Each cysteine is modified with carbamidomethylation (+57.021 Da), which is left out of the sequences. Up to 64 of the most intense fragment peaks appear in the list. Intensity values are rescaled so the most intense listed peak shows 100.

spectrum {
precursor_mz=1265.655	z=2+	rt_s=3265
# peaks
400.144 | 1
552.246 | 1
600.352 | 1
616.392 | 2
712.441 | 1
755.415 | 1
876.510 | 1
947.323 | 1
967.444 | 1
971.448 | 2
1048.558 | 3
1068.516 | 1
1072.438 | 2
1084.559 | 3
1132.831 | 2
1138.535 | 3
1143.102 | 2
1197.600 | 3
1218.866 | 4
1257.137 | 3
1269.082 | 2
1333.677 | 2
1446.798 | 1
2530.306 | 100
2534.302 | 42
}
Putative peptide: VQDQVAESQVIVEETMQGISIVK, low, 60%
Observed mass: 2529.295 Da
Marked peaks:
m/z 616.392: y6
m/z 1333.677: y12
m/z 1446.798: y13
m/z 1197.600: b11
m/z 1143.102: y21-H2O++
m/z 967.444: b9-H2O
m/z 1257.137: prec-NH3++
m/z 2530.306: prec

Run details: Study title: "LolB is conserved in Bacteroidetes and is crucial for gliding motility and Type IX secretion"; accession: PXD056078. Species of origin: Flavobacterium johnsoniae. The digestion used trypsin. These spectra were measured on timsTOF Pro.